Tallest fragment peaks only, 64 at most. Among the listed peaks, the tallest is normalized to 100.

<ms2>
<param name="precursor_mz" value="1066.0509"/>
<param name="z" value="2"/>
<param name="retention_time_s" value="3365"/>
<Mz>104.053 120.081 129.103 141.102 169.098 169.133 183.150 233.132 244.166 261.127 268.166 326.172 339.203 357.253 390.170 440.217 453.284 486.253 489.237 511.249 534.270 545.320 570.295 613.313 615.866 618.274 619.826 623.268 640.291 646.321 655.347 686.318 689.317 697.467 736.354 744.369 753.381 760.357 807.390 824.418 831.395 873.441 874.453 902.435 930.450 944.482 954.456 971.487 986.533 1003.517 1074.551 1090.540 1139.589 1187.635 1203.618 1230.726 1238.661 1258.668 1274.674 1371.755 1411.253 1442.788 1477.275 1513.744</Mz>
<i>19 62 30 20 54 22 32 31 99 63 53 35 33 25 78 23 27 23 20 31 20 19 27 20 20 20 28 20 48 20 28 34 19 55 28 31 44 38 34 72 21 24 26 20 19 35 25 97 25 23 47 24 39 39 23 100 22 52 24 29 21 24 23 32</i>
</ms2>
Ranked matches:
  M(+15.99)LEVEAALALAESELGMIPK (confidence 90%)
Formula: C93H159N21O31S2
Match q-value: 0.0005
Protein: Adenylosuccinate lyase (purB, Q6LYM0)
Residues: 28-47
Taxon: Methanococcus maripaludis
Measured neutral mass: 2130.087 Da
What each peak is: 244.17: y2 | 357.25: y3 | 545.32: y5 | 1003.52: y9 | 1074.55: y10 | 1187.64: y11 | 1258.67: y12 | 1371.76: y13 | 1442.79: y14 | 261.13: b2 | 390.17: b3 | 489.24: b4 | 618.27: b5 | 689.32: b6 | 760.36: b7 | 873.44: b8 | 944.48: b9 | 129.10: y1-18 | 326.17: b3-64 | 233.13: a2 | 104.05: M immonium

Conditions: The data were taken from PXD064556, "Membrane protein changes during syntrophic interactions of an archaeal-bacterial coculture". Organisms in this study: Nitratidesulfovibrio vulgaris str. Hildenborough and Methanococcus maripaludis S2. Recorded for this sample: treatment: monoculture; material: whole cells; medium: CCMA medium, anaerobic, 37 °C; time: stationary phase. Proteolytic enzyme: trypsin. MS/MS on Orbitrap Exploris 480, fragmentation by HCD.